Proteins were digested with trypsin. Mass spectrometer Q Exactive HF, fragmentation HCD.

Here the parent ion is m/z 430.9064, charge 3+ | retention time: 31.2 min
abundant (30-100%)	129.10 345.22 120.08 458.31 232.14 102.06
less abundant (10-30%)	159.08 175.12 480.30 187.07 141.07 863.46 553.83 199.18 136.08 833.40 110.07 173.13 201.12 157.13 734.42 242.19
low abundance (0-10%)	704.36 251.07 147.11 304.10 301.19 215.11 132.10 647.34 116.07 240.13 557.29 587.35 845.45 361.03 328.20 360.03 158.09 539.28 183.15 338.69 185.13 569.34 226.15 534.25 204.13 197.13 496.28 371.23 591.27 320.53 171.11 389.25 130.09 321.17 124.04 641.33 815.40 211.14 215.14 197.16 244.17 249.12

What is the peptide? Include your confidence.
GELKEFEIIGR (prob. 0.99)

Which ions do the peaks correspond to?
y1 175.12, y2 232.14, y3 345.22, y4 458.31, y5 587.35, y6 734.42, y7 863.46, y8²⁺ 496.28, b2 187.07, b5 557.29, b6 704.36, b7 833.40, y1-NH3 158.09, y2-NH3 215.11, y3-NH3 328.20, y5-H2O 569.34, y7-H2O 845.45, b5-H2O 539.28, b7-H2O 815.40, a2 159.08, int(IG) 171.11, int(LK) 242.19, int(ELK) 371.23, int(KEFE) 534.25, imm. E 102.06, imm. F 120.08

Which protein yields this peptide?
60S ribosomal protein L18a (pdam_00014008, A0A3M6V089, Pocillopora damicornis), residues 5 to 15.

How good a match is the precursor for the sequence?
m/z (calc) = 430.9066; error = -0.4 ppm.

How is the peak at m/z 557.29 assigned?
What appears at m/z 557.29 is b5, namely the first 5 residues (GELKE), charge 1+.